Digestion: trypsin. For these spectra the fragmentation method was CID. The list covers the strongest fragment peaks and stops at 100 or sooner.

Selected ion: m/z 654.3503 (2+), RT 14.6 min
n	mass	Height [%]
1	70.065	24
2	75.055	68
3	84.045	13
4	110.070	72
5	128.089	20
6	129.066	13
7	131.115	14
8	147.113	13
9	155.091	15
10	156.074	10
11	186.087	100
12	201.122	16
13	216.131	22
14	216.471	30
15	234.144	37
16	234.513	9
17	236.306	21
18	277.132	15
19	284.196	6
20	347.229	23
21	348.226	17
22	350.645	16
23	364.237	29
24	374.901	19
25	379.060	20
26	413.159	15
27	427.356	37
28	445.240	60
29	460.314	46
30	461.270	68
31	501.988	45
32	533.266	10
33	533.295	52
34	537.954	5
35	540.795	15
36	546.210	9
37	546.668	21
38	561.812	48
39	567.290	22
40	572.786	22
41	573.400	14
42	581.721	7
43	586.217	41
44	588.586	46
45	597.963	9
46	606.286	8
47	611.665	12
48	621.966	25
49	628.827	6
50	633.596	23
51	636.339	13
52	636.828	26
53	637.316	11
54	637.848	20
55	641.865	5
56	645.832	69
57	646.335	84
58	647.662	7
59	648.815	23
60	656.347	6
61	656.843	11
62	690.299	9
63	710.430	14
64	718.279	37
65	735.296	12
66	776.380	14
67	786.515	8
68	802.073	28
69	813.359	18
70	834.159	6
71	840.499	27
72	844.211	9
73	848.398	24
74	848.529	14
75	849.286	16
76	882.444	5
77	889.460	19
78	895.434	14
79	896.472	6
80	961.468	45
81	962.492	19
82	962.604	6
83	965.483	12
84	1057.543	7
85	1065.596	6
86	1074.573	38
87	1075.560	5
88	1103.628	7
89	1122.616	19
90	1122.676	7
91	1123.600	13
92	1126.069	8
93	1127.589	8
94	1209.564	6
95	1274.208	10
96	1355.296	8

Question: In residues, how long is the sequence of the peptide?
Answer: 12 residues long.

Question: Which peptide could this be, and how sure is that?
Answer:
1. GQGPEEHILLSK (99%)

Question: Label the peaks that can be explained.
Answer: 70.065 is imm P | 84.045 is imm E-H2O | 110.070 is imm H | 147.113 is y1+ | 186.087 is b2+ | 216.131 is y2-H2O+ | 234.144 is y2+ | 347.229 is y3+ | 364.237 is int. HIL | 460.314 is y4+ | 533.295 is y9++ | 561.812 is y10++ | 572.786 is b11-NH3++ | 573.400 is y5+ | 606.286 is int. PEEHI | 645.832 is prec-NH3++ | 646.335 is prec-NH3++ M+1 | 718.279 is b7-NH3+ | 735.296 is b7+ | 848.398 is b8+ | 961.468 is b9+ | 1057.543 is b10-NH3+ | 1065.596 is y9+ | 1074.573 is b10+ | 1122.616 is y10+